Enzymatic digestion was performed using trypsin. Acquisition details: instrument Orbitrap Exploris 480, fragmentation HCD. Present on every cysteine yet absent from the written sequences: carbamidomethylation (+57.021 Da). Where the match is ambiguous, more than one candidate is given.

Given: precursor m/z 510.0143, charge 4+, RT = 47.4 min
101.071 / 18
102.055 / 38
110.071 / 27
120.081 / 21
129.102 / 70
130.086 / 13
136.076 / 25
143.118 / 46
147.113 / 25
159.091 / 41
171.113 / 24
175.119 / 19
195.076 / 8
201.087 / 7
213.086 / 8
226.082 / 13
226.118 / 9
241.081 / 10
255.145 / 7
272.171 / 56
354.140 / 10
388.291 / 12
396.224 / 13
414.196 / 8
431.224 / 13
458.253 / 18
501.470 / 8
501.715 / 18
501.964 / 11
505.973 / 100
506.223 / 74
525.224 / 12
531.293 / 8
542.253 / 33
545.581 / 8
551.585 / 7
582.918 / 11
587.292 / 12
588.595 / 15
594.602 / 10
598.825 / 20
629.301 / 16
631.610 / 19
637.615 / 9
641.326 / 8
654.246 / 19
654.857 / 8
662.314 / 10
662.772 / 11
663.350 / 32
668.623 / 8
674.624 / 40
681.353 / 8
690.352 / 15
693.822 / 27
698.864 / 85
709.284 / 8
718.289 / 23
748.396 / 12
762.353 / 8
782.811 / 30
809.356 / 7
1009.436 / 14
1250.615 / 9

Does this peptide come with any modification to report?
No, there is none to report.

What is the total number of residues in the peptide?
The peptide is 17 residues long.

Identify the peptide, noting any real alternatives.
AVENQVAENYYRPDLKK
Confidence: 0.99

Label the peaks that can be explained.
imm Q = 101.071; imm E = 102.055; y1-H2O = 129.102; y1-NH3 = 130.086; imm Y = 136.076; a2 = 143.118; y1 = 147.113; b2 = 171.113; y3 = 388.291; b4 = 414.196; b5-NH3 = 525.224; b5 = 542.253; y9²⁺ = 598.825; b6 = 641.326; y10²⁺ = 663.350; y11-NH3²⁺ = 690.352; y11²⁺ = 698.864; y12²⁺ = 748.396

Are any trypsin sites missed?
1, located after K16.

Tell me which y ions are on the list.
y1, y3, y9, y10, y11 and y12.